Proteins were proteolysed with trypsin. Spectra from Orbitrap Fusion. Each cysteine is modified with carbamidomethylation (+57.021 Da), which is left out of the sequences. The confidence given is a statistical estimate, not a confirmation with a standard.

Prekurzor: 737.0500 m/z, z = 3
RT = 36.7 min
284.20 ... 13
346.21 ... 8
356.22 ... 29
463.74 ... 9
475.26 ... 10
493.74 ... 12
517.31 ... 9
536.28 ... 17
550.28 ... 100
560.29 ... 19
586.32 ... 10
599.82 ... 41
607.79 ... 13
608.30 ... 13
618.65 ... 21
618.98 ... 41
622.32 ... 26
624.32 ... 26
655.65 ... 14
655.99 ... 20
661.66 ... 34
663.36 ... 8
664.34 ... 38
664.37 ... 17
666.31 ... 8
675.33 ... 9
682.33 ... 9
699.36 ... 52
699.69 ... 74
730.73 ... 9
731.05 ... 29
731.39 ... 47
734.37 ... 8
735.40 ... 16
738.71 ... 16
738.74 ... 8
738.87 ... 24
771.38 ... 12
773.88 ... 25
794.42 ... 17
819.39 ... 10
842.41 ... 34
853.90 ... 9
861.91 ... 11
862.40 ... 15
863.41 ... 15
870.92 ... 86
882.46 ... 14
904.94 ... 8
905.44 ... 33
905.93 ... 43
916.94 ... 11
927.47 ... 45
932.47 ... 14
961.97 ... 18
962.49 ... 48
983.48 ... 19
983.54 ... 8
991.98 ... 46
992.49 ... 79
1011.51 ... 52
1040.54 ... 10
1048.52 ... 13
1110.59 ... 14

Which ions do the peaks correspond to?
475.26: y4, 622.32: y5 +F, 735.40: y6 +L, 882.46: y7 +F, 1011.51: y8 +E, 1110.59: y9 +V, 624.32: y10²⁺ +H, 773.88: y14²⁺, 842.41: y15²⁺ +H, 870.92: y16²⁺ +G, 927.47: y17²⁺ +L, 991.98: y18²⁺ +E, 661.66: y18³⁺, 1048.52: y19²⁺ +L, 699.36: y19³⁺, 356.22: b3 +ILE, 550.28: b11²⁺, 599.82: b12²⁺ +V, 664.34: b13²⁺ +E, 794.42: b15²⁺ +FL, 932.47: b17²⁺ +FE, 861.91: y16-H2O²⁺, 862.40: y16-NH3²⁺, 983.48: y18-NH3²⁺, 731.05: prec-H2O³⁺, 699.69: y19³⁺+i, 731.39: prec-H2O³⁺+i, 992.49: y18²⁺+i

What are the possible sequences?
ILELGHGNAGHVEFLFEQAK
How sure: 99%